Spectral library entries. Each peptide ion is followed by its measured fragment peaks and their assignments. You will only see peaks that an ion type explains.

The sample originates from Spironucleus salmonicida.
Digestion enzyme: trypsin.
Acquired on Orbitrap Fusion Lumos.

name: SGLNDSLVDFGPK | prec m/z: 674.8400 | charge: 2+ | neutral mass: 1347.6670
- [301.19, 22] [y3]
- [448.25, 35] [y4]
- [563.28, 32] [y5]
- [662.35, 23] [y6]
- [775.43, 27] [y7]
- [862.46, 100] [y8]
- [977.49, 35] [y9]
- [1091.53, 70] [y10]
Conf.: 99%

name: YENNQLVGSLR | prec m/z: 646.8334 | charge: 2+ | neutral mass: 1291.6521
- [136.08, 54] [imm. Y]
- [265.12, 24] [a2]
- [293.11, 21] [b2]
- [432.25, 100] [y4]
- [531.32, 61] [y5]
- [644.41, 67] [y6]
- [886.51, 21] [y8]
- [1000.55, 54] [y9]
Conf.: 99%

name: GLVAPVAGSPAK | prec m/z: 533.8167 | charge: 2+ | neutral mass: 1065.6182
- [143.12, 14] [a2]
- [169.13, 4] [PV-CO internal]
- [171.11, 12] [b2]
- [197.13, 4] [PV internal]
- [270.18, 39] [b3]
- [315.20, 14] [y3]
- [363.71, 21] [y8(2+)]
- [459.25, 7] [y5]
- [530.29, 29] [y6]
- [629.36, 13] [y7]
- [726.41, 100] [y8]
- [797.45, 39] [y9]
- [896.51, 6] [y10]
Conf.: 99%

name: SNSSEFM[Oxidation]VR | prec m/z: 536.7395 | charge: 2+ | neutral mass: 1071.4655
- [174.09, 6] [a2]
- [175.12, 25] [y1]
- [185.06, 33] [b2-NH3]
- [202.08, 65] [b2]
- [421.22, 13] [y3]
- [504.29, 49] [y4-CH4SO]
- [568.29, 80] [y4]
- [633.33, 57] [y5-CH4SO]
- [679.32, 9] [y5-H2O]
- [697.33, 67] [y5]
- [720.37, 61] [y6-CH4SO]
- [784.36, 72] [y6]
- [807.40, 100] [y7-CH4SO]
- [853.39, 11] [y7-H2O]
- [871.40, 84] [y7]
Conf.: 99%